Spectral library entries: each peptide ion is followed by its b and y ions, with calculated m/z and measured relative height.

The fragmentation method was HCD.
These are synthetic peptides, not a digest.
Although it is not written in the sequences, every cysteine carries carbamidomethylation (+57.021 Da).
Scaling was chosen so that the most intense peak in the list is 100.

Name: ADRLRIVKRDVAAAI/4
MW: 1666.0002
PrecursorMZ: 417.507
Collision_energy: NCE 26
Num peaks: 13
132.102 10 y_1
203.139 2 y_2
306.682 1 b_5²⁺
363.224 1 b_6²⁺
370.240 1 b_9³⁺
408.583 1 b_10³⁺
465.284 2 b_12³⁺
488.963 32 b_13³⁺
512.642 100 b_14³⁺
612.370 1 b_10²⁺
697.423 1 b_12²⁺
725.442 1 b_6
732.942 1 b_13²⁺

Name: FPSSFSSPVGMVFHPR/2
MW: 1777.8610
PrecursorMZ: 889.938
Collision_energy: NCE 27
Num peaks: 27
175.119 6 y_1
245.128 14 b_2
272.172 38 y_2
332.160 10 b_3
409.231 13 y_3
419.193 12 b_4
556.299 16 y_4
563.795 5 y_10²⁺
566.261 11 b_5
653.293 6 b_6
655.367 11 y_5
680.845 5 y_12²⁺
724.361 8 y_13²⁺
740.325 11 b_7
767.877 15 y_14²⁺
786.408 6 y_6
816.404 62 y_15²⁺
843.429 20 y_7
936.446 5 b_9
942.498 7 y_8
1039.551 100 y_9
1126.583 37 y_10
1213.615 59 y_11
1360.683 24 y_12
1447.715 14 y_13
1507.704 21 b_14
1534.747 25 y_14

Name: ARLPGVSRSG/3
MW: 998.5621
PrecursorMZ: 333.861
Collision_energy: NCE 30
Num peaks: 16
163.071 4 y_2
203.606 1 y_4²⁺
228.146 33 b_2
248.156 1 b_5²⁺
253.140 1 y_5²⁺
319.172 5 y_3
330.177 2 y_7²⁺
341.230 40 b_3
406.204 100 y_4
438.282 1 b_4
464.770 2 y_9²⁺
495.304 78 b_5
505.273 17 y_5
562.294 30 y_6
594.372 1 b_6
659.347 2 y_7

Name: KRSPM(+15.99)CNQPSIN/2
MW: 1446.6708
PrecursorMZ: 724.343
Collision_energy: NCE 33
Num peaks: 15
133.061 25 y_1
246.145 29 y_2
285.203 13 b_2
333.177 6 y_3
372.235 8 b_3
430.230 100 y_4
445.702 10 b_7²⁺
509.731 46 b_8²⁺
558.258 23 b_9²⁺
601.774 68 b_10²⁺
616.324 9 b_5
658.316 57 b_11²⁺
890.397 13 b_7
1018.456 68 b_8
1202.541 7 b_10

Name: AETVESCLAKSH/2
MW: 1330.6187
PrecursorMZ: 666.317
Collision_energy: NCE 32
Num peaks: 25
156.077 46 y_1
201.087 82 b_2
243.109 36 y_2
302.135 74 b_3
358.181 2 y_6²⁺
371.204 39 y_3
401.203 11 b_4
401.697 5 y_7²⁺
442.241 36 y_4
466.219 15 y_8²⁺
515.753 23 y_9²⁺
530.246 6 b_5
555.325 20 y_5
566.277 51 y_10²⁺
617.278 2 b_6
630.798 11 y_11²⁺
715.356 27 y_6
802.388 85 y_7
890.392 3 b_8
931.430 100 y_8
961.430 2 b_9
1030.499 32 y_9
1131.546 30 y_10
1176.557 7 b_11
1260.589 1 y_11

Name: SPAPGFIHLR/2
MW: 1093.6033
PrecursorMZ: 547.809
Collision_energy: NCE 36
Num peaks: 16
175.119 12 y_1
185.092 50 b_2
256.129 18 b_3
288.203 6 y_2
343.211 2 y_5²⁺
353.182 1 b_4
371.722 6 y_6²⁺
420.248 48 y_7²⁺
425.262 13 y_3
455.767 3 y_8²⁺
538.346 12 y_4
685.414 11 y_5
742.436 35 y_6
839.489 100 y_7
910.526 28 y_8
1007.578 1 y_9

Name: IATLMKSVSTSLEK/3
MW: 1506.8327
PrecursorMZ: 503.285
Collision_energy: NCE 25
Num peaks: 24
147.113 3 y_1
185.128 19 b_2
276.155 1 y_2
286.176 3 b_3
289.163 1 y_5²⁺
332.679 1 y_6²⁺
389.239 1 y_3
399.260 1 b_4
476.271 3 y_4
489.777 3 y_9²⁺
530.301 1 b_5
555.297 12 y_10²⁺
577.319 3 y_5
611.839 10 y_11²⁺
658.396 1 b_6
662.363 100 y_12²⁺
664.351 12 y_6
697.882 57 y_13²⁺
745.428 2 b_7
763.420 2 y_7
844.496 1 b_8
850.452 8 y_8
978.547 3 y_9
1109.587 2 y_10

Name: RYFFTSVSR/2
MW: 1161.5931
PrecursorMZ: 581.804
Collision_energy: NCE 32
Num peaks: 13
175.119 100 y_1
275.153 22 y_5²⁺
320.172 7 b_2
448.251 11 y_4
549.299 17 y_5
614.309 9 b_4
696.367 27 y_6
715.356 8 b_5
802.388 37 b_6
843.436 54 y_7
901.457 38 b_7
988.489 45 b_8
1006.499 92 y_8

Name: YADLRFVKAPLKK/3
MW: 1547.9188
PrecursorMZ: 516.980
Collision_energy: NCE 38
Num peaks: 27
147.113 63 y_1
235.108 31 b_2
243.176 15 y_4²⁺
275.208 71 y_2
278.694 2 y_5²⁺
310.164 3 b_5²⁺
350.135 12 b_3
383.698 2 b_6²⁺
388.292 17 y_3
392.276 3 y_7²⁺
485.345 72 y_4
532.798 21 b_9²⁺
543.861 5 y_9²⁺
556.382 30 y_5
581.324 4 b_10²⁺
600.403 100 y_10²⁺
619.320 17 b_5
657.916 55 y_11²⁺
684.477 16 y_6
693.435 77 y_12²⁺
766.388 14 b_6
783.545 3 y_7
865.457 16 b_7
930.614 5 y_8
993.552 16 b_8
1064.589 7 b_9
1274.726 2 b_11

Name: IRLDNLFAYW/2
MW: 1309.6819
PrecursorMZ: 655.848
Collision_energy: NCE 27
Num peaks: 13
205.097 56 y_1
270.192 1 b_2
363.219 2 b_6²⁺
368.160 44 y_2
436.753 6 b_7²⁺
439.198 2 y_3
472.272 4 b_8²⁺
498.303 2 b_4
612.346 4 b_5
725.430 19 b_6
872.499 29 b_7
943.536 100 b_8
1106.599 72 b_9

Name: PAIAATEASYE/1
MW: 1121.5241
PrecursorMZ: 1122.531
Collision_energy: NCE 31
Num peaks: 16
148.060 2 y_1
169.097 73 b_2
282.181 96 b_3
311.124 10 y_2
353.218 100 b_4
398.156 5 y_3
424.255 71 b_5
469.193 5 y_4
525.303 27 b_6
598.235 1 y_5
654.346 32 b_7
725.383 23 b_8
770.320 1 y_7
812.415 11 b_9
841.357 1 y_8
975.478 1 b_10

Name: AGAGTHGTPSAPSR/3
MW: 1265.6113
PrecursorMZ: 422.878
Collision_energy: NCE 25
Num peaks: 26
129.066 22 b_2
175.119 3 y_1
180.106 15 y_3²⁺
200.103 5 b_3
215.624 1 y_4²⁺
262.151 2 y_2
307.666 32 y_6²⁺
359.204 48 y_3
375.680 2 b_9²⁺
419.196 5 b_10²⁺
430.241 16 y_4
454.715 5 b_11²⁺
455.230 11 y_9²⁺
495.231 2 b_6
505.754 3 y_10²⁺
517.273 18 y_5
534.265 22 y_11²⁺
569.784 51 y_12²⁺
598.294 100 y_13²⁺
614.326 32 y_6
653.300 21 b_8
715.373 3 y_7
772.395 9 y_8
837.385 5 b_10
908.422 3 b_11
909.454 2 y_9

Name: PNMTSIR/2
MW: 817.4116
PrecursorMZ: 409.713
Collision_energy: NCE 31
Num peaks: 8
175.119 21 y_1
212.103 36 b_2
288.203 4 y_2
343.143 3 b_3
375.235 25 y_3
476.283 38 y_4
607.323 59 y_5
721.366 100 y_6